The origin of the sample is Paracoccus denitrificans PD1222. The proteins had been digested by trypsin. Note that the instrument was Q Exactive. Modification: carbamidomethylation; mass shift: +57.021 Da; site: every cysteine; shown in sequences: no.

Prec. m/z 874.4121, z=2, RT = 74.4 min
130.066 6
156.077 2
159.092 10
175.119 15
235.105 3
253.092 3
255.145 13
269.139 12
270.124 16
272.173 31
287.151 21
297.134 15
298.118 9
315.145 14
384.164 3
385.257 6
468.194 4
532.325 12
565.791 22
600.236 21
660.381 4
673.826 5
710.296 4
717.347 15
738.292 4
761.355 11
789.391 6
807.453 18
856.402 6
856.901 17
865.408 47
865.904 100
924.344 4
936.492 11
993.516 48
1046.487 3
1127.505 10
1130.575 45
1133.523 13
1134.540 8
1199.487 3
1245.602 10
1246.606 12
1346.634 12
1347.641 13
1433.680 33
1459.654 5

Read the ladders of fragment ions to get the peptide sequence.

Precursor m/z 874.4121 at 2+ works out to 1746.810 Da neutral mass.

From the C-terminus, the y series, with water plus one proton (19.018) as its origin:
y1 175.119: +156.101 = R
y2 272.173: +97.054 = P
y3 385.257: +113.084 = L/I
y4 532.325: +147.068 = F
y5 660.381: +128.056 = Q
y6 807.453: +147.072 = F
y7 936.492: +129.039 = E
y8 993.516: +57.024 = G
y9 1130.575: +137.059 = H
y10 1245.602: +115.027 = D
y12 1433.680: +188.078 = possibly G + M, or S + T (order not shown)
From the last y ion to the intact peptide (MH+): 314.14 = possibly Q + W (order not shown)

Putting the steps together: {314.14}{188.078}DHGEFQFLPR. This is not a full sequence. I and L are not distinguished.

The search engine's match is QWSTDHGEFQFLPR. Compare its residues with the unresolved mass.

The gap of 314.14 is QW, calculated 314.138.
The gap of 188.078 is ST, calculated 188.080.
Whole peptide: calculated 1746.811 Da, measured 1746.810.

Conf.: almost certain
Fragment annotation:
- 159.092: imm W
- 175.119: y1
- 253.092: internal DH
- 255.145: y2-NH3
- 272.173: y2
- 287.151: a2
- 297.134: b2-H2O
- 298.118: b2-NH3
- 315.145: b2
- 384.164: b3-H2O
- 385.257: y3
- 532.325: y4
- 565.791: y9 2+
- 600.236: b5-H2O
- 660.381: y5
- 673.826: y11 2+
- 717.347: y12 2+
- 738.292: b6-NH3
- 807.453: y6
- 865.408: prec-H2O 2+
- 865.904: prec-NH3 2+
- 924.344: b8-NH3
- 936.492: y7
- 993.516: y8
- 1130.575: y9
- 1199.487: b10-NH3
- 1245.602: y10
- 1433.680: y12
Probable second peptide in the scan: SALQTLSEQGPEMLSR, charge 2, m/z 873.94; its peaks: y7 789.391, y9 1046.487, y10 1133.523, y11 1246.606